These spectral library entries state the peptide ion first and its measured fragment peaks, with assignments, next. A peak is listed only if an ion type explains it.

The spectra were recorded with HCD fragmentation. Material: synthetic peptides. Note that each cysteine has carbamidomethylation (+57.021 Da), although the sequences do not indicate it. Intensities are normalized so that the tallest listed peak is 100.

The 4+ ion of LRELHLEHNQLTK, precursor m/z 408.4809
110.072 36 H immonium
129.103 26 y_1-H2O
130.087 17 y_1-NH3
147.113 18 y_1
215.139 5 internal LT
230.150 5 y_2-H2O
243.109 5 internal NQ
248.161 24 y_2
302.177 6 y_5(2+)
325.193 25 b_5(2+)
343.527 15 b_8(3+)
361.245 20 y_3
370.707 9 y_6(2+)
373.869 8 y_9(3+)
381.541 23 b_9(3+)
381.737 6 b_6(2+)
399.236 24 b_3
403.980 11 p-H2O(4+)
404.226 100 p-NH3(4+)
404.476 85 p-NH3(4+) 13C
411.563 17 y_10(3+)
424.227 49 b_10(3+)
426.223 6 y_7-H2O(2+)
435.229 4 y_7(2+)
446.257 17 b_7(2+)
461.922 4 b_11(3+)
472.278 8 y_4-NH3
484.326 4 a_4
489.305 6 y_4
491.771 19 y_8(2+)
495.604 7 b_12(3+)
512.320 15 b_4
514.787 29 b_8(2+)
560.302 5 y_9(2+)
571.808 21 b_9(2+)
603.347 8 y_5
627.324 6 b_10-NH3(2+)
635.838 21 b_10(2+)
649.380 8 b_5
891.507 12 b_7
Certainty: 99%

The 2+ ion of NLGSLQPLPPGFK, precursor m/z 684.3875
129.102 1 y_1-H2O
147.113 2 y_1
173.129 2 internal SL-CO
183.113 7 internal SL-H2O
183.150 2 internal PL-CO
200.139 38 a_2
201.123 2 internal SL
211.108 4 b_2-NH3
211.144 4 internal PL
226.119 2 internal QP
228.134 22 b_2
240.134 6 internal LGS-H2O
242.150 4 internal LQ
252.134 2 internal PPG
258.145 3 internal LGS
268.129 4 b_3-NH3
285.156 5 b_3
294.180 2 y_2
302.149 2 internal PGF
308.197 1 internal PLP
329.184 1 internal SLQ
339.203 2 internal LQP
351.204 3 y_3
354.177 7 b_4-H2O
355.159 2 b_4-NH3
372.186 4 b_4
386.203 2 internal GSLQ
399.203 5 internal PPGF
430.244 1 y_4-H2O
448.256 16 y_4
467.261 2 b_5-H2O
468.246 1 b_5-NH3
545.308 100 y_5
609.338 2 internal PLPPGF
658.395 3 y_6
755.445 21 y_7
866.479 9 y_8-NH3
883.499 1 y_8
996.586 2 y_9
1083.623 1 y_10
1140.641 5 y_11
Certainty: 99%